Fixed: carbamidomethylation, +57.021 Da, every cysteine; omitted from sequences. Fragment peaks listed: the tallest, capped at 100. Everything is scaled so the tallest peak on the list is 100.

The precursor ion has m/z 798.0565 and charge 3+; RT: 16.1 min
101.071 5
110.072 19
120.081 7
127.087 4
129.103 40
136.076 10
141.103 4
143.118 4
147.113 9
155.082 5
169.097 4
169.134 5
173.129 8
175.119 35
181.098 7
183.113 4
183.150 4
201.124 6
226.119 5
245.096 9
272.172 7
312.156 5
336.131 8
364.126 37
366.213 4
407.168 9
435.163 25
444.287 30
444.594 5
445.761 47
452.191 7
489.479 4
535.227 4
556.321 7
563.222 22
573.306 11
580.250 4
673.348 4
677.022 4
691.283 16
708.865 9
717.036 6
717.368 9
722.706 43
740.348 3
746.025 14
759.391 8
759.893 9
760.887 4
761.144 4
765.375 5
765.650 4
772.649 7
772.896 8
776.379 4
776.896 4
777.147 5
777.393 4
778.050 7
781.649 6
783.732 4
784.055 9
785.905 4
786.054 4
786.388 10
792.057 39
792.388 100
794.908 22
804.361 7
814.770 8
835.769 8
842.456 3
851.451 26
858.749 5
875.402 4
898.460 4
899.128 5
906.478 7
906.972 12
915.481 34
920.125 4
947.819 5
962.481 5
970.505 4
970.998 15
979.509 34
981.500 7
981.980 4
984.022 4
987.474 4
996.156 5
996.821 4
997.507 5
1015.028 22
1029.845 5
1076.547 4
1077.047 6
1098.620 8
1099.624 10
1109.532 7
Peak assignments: 175.119 (y(1)), 366.213 (y(6)++), 573.306 (y(9)++), 673.348 (y(11)++), 708.865 (y(12)++), 759.391 (y(13)++), 794.908 (y(14)++), 851.451 (y(15)++), 915.481 (y(16)++), 979.509 (y(17)++), 1015.028 (y(18)++), 677.022 (y(18)+++), 722.706 (y(19)+++), 364.126 (b(3)), 435.163 (b(4)), 563.222 (b(5)), 691.283 (b(6)), 804.361 (b(7)), 875.402 (b(8)), 1109.532 (b(20)++), 556.321 (y(4)-NH3), 842.456 (y(7)-H2O), 785.905 (y(14)-H2O++), 786.388 (y(14)-NH3++), 906.478 (y(16)-H2O++), 906.972 (y(16)-NH3++), 970.505 (y(17)-H2O++), 970.998 (y(17)-NH3++), 336.131 (a(3)), 407.168 (a(4)), 535.227 (a(5)), 792.057 (precursor-H2O+++), 792.388 (precursor-NH3+++), 173.129 (internal-SL-CO), 183.113 (internal-SL-H2O), 201.124 (internal-SL), 452.191 (internal-DHAQ), 101.071 (Q immonium), 110.072 (H immonium), 759.893 (y(13)++ 13C)
Rank 1: [-17.0265]-QDHAQQLATAAEEREASLRER, probability 99%
Mods: cyclisation to pyroglutamate on the N-terminus; Error: -2.1 ppm; Matched intensity: 60%; Bond coverage: 12 of 20; Species: Homo sapiens; Measured neutral mass: 2391.148 Da

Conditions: The sample material stems from Homo sapiens. The sample: clinical group: histologically normal; time: fetal; material: ovary; extract: basic reversed-phase peptide fractionation; method: basic reversed-phase fractionation, LTQ Orbitrap Velos; fraction: 18. The digestion used trypsin. Ions fragmented via HCD.